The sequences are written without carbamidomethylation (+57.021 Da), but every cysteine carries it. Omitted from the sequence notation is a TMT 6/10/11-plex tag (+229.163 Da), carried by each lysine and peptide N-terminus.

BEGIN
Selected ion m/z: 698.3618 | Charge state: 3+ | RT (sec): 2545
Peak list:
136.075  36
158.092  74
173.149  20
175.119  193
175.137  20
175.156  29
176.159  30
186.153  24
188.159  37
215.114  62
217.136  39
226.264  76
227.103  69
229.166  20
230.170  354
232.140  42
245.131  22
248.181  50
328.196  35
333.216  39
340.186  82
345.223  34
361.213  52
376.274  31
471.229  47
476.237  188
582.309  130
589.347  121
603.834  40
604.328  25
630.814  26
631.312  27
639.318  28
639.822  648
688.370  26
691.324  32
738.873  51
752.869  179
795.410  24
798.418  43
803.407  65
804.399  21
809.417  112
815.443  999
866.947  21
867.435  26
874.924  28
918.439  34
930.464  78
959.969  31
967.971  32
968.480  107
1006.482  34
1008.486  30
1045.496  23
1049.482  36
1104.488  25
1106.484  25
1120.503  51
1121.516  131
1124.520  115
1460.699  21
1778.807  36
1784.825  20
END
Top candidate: MDTNKDDPELMLGR (confident)
Modified residues: only the fixed ones
Molecular formula: C82[13C]8H151N21[15N]2O29S2
Precursor error: -3.0 ppm
Intensity explained: 73%
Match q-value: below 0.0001
Source protein: Serine/threonine-protein kinase mTOR (MTOR, P42345)
Protein positions: 1467-1480
Species: Homo sapiens
Observed mass: 2092.064 Da
Order not fixed by the main ion series: T3-N4, P8-E9
Assigned peaks: 158.092 is y1-NH3, 175.119 is y1, 215.114 is y2-NH3, 217.136 is int LM-CO, 227.103 is int PE, 230.170 is whole tag, 232.140 is y2, 245.131 is int LM, 328.196 is y3-NH3, 333.216 is a1, 340.186 is int PEL, 345.223 is y3, 361.213 is b1, 471.229 is int PELM, 476.237 is b2, 582.309 is b6²⁺, 589.347 is y5, 630.814 is b7-H2O²⁺, 631.312 is b7-NH3²⁺, 639.822 is b7²⁺, 691.324 is b4, 752.869 is b9²⁺, 798.418 is y7-NH3, 809.417 is b10²⁺, 815.443 is y7, 866.947 is y13²⁺, 874.924 is b11²⁺, 930.464 is y8, 1045.496 is y9

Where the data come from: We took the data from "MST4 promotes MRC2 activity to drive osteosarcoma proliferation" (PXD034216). The sample material stems from Homo sapiens. Protein cleavage by trypsin. The instrument in this experiment was Orbitrap Fusion; ions were fragmented by HCD.